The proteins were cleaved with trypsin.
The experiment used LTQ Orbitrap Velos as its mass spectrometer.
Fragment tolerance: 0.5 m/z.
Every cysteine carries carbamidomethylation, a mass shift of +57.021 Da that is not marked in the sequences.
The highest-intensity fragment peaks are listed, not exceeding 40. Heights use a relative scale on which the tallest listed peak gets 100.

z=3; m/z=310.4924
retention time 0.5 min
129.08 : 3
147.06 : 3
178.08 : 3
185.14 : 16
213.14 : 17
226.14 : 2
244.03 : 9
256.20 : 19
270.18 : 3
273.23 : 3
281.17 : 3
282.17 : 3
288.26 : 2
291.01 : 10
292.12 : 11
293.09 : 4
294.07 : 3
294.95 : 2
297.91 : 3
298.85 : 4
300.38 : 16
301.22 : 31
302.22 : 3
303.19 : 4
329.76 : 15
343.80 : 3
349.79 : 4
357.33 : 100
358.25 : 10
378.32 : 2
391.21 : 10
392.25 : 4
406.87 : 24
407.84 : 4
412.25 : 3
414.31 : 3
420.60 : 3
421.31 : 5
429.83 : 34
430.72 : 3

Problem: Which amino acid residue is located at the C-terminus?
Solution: K = lysine.

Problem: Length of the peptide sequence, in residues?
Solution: The peptide has 8 residues.

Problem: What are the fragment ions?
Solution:
147.06,y1
244.03,y2
391.21,y3
429.83,y7 2+
185.14,b3 2+

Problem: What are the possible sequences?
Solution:
1. ACHGLFPK 99%

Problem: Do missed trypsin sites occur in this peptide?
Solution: The peptide contains none.

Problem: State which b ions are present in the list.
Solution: b3.

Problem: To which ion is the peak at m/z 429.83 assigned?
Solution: It is y7 2+ at m/z 429.83: the last 7 residues (CHGLFPK), charge 2+.

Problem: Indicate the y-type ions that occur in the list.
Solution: y1, y2, y3 and y7.